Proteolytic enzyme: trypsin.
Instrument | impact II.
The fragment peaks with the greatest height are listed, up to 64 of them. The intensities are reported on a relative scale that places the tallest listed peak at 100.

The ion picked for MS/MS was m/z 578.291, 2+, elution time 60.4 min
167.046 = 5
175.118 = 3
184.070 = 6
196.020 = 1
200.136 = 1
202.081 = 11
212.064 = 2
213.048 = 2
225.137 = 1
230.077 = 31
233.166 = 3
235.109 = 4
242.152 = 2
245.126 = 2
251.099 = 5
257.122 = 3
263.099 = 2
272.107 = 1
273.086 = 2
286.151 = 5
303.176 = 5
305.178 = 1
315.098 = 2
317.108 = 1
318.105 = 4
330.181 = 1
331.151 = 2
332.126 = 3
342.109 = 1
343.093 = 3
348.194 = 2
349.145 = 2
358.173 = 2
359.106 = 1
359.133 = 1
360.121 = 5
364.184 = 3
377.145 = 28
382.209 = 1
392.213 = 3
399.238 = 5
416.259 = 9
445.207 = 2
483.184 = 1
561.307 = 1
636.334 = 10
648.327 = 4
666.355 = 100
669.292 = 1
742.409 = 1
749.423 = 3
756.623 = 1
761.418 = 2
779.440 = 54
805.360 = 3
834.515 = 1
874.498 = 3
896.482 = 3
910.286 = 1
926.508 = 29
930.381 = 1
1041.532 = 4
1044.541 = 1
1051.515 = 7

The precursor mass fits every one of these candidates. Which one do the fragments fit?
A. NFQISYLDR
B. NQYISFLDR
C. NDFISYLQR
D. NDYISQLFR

Best fit: C
Series b and y, matched ions: 2 for A, 2 for B, 9 for C and 4 for D.

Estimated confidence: 99%
Fragment assignments: 175.118 = y1 | 202.081 = a2 | 212.064 = b2-18 | 213.048 = b2-17 | 230.077 = b2 | 286.151 = y2-17 | 303.176 = y2 | 330.181 = int. FIS-18 | 348.194 = int. FIS | 359.133 = b3-18 | 360.121 = b3-17 | 364.184 = int. ISY | 377.145 = b3 | 399.238 = y3-17 | 416.259 = y3 | 666.355 = y5 | 779.440 = y6 | 926.508 = y7 | 1041.532 = y8